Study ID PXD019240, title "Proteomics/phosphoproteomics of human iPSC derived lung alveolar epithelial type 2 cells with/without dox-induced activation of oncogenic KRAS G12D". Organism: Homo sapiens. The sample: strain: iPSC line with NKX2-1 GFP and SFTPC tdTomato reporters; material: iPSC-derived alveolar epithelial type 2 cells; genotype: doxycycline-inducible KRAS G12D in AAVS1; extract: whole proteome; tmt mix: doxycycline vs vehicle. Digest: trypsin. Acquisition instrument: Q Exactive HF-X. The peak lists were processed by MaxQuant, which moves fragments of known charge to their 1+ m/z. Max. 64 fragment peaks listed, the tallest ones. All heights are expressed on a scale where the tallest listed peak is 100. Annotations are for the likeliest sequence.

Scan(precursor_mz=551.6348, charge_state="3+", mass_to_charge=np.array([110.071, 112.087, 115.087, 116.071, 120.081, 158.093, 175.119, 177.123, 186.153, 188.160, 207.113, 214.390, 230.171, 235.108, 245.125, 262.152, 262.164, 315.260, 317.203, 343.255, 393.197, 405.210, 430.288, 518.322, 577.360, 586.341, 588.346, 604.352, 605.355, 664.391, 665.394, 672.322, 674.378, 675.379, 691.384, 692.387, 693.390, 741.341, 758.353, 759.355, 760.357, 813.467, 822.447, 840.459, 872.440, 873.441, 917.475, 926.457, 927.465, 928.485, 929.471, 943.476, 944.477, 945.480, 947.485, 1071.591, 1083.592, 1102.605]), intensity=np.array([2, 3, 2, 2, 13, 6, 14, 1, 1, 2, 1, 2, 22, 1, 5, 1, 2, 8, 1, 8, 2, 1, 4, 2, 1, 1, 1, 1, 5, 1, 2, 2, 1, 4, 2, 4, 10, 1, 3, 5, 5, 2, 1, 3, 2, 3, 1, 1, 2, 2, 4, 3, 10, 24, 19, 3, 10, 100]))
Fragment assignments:
175.119 y1
405.210 y3
317.203 b1
675.379 b11 2+
158.093 y1-NH3
110.071 Imm-H
112.087 Imm-R-NH3
230.171 whole tag
Candidate: [+229.1629]-SPHNSGLVNLTER [highly likely]
Elemental formula: C67[13C]4H118N21[15N]O23
Monoisotopic mass: 1651.8845 Da
Error: -1.1 ppm
Share of listed intensity explained: 16%
Taxon: Homo sapiens
Neutral mass: 1651.883 Da
Order not shown by the fragments: P2-L10